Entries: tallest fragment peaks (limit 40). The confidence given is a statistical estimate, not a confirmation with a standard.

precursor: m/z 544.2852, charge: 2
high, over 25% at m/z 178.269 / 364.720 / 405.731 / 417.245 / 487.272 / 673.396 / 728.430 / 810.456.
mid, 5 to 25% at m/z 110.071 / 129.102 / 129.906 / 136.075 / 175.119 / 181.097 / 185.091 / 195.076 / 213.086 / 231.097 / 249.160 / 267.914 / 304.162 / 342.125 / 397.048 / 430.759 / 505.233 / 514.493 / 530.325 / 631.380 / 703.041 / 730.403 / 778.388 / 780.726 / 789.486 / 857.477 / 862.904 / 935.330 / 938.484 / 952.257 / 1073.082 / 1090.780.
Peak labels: y1 = 175.119, b2-18 = 213.086, b2 = 231.097, y2 = 304.162, b3-18 = 342.125, y6^2+ = 364.720, y3 = 417.245, y4 = 530.325, y5 = 631.380, y6 = 728.430, y7 = 857.477
Assignment: ETEPTIIER [99%]
Molecular formula: C46H78N12O18
Calculated monoisotopic mass: 1086.5557 Da
Precursor mass error: +0.1 ppm
Matched intensity: 39%
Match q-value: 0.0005
Protein's organism: Homo sapiens
Residues whose order the peaks leave open: E1-T2

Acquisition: The sample derives from Homo sapiens. There was no protease digestion in this experiment. Fragmentation mode: HCD.